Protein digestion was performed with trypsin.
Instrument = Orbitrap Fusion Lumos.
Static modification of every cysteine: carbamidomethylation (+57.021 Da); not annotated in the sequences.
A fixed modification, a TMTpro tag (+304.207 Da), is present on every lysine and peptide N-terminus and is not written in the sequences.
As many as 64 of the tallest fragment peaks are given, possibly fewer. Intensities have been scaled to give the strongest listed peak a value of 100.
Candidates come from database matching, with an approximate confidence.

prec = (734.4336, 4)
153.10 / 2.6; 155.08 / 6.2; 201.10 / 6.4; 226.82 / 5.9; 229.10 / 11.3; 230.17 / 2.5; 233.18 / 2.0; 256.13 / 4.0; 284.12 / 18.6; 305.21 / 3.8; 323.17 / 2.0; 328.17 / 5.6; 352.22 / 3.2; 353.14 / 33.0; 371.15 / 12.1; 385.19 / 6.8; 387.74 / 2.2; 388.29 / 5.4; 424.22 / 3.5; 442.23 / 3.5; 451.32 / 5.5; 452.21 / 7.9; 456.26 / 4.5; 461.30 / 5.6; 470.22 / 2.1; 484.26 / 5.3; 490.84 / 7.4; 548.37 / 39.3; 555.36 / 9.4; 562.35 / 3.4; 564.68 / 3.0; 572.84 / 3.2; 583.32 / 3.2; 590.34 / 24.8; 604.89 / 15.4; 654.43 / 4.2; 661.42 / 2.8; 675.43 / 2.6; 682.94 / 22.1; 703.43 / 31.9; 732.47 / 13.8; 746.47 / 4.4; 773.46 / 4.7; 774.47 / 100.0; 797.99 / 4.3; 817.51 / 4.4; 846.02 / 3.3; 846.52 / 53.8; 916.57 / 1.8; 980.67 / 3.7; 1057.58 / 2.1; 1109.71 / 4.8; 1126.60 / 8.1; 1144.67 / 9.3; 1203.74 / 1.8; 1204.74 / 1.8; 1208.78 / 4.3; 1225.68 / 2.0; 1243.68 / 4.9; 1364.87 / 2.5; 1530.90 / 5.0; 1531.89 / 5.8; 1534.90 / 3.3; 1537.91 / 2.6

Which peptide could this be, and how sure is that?
GVELAPGESVPMVGVVEKPK (prob. 99%)

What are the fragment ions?
155.08 (internal PG), 201.10 (internal PM-CO), 229.10 (internal PM), 284.12 (internal PGE), 305.21 (cleaved tag), 328.17 (internal VPM), 371.15 (internal PGES), 385.19 (internal PMVG), 451.32 (y1), 461.30 (b2), 470.22 (internal PGESV), 484.26 (internal PMVGV), 490.84 (y3^2), 548.37 (y2), 555.36 (y4^2), 562.35 (a3), 564.68 (y10^3), 583.32 (internal PMVGVV), 590.34 (b3), 604.89 (y5^2), 654.43 (y6^2), 661.42 (internal VEK), 675.43 (a4), 682.94 (y7^2), 703.43 (b4), 732.47 (y8^2), 746.47 (a5), 774.47 (b5), 797.99 (y9^2), 846.52 (y10^2), 980.67 (y3), 1057.58 (b8), 1109.71 (y4), 1126.60 (b9-H2O), 1208.78 (y5), 1225.68 (b10-H2O), 1243.68 (b10), 1364.87 (y7)

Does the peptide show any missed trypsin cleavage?
None present.

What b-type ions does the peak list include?
b2, b3, b4, b5, b8 and b10.

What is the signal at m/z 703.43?
The signal at m/z 703.43 is annotated b4: the first 4 residues (GVEL), charge 1+.